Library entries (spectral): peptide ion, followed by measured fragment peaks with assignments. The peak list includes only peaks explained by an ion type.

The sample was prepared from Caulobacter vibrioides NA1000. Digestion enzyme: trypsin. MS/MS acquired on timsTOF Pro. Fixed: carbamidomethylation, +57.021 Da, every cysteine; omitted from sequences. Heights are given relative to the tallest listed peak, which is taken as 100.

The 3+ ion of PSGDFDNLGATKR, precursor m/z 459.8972
230.152 2 int TK
303.215 4 y2+
320.125 2 int GDF
339.132 2 b4-H2O+
357.141 15 b4+
387.237 3 y3-NH3+
404.261 12 y3+
407.153 1 int SGDF
435.154 2 int GDFD
437.742 1 y8++
458.273 1 y4-NH3+
475.299 9 y4+
476.214 4 a5+
486.196 2 b5-H2O+
504.209 8 b5+
511.274 2 y9++
532.319 100 y5+
597.302 4 y11++
601.220 3 b6-H2O+
619.236 25 b6+
631.803 5 y12-H2O++
640.814 6 y12++
645.403 21 y6+
715.271 1 b7-H2O+
716.253 5 b7-NH3+
733.276 15 b7+
742.422 3 y7-NH3+
759.445 11 y7+
857.451 6 y8-NH3+
874.472 9 y8+
1004.509 4 y9-NH3+
1118.556 1 y10-H2O+
1175.566 2 y11-H2O+
1262.601 8 y12-H2O+
Conf.: 99%

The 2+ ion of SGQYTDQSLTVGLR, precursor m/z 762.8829
273.118 9 b3+
345.229 28 y3+
436.179 10 b4+
444.290 9 y4+
509.232 3 a5+
519.214 16 b5-H2O+
537.235 5 b5+
545.307 3 y10++
545.341 47 y5+
634.236 12 b6-H2O+
652.253 21 b6+
658.421 29 y6+
681.847 9 y12-H2O++
690.854 7 y12++
745.456 51 y7+
780.319 14 b7+
849.329 7 b8-H2O+
856.495 5 y8-NH3+
867.343 10 b8+
873.514 29 y8+
962.421 7 b9-H2O+
963.408 9 b9-NH3+
970.522 3 y9-H2O+
980.431 13 b9+
988.538 44 y9+
1063.463 3 b10-H2O+
1089.589 54 y10+
1252.653 38 y11+
1524.765 100 prec+
Conf.: 99%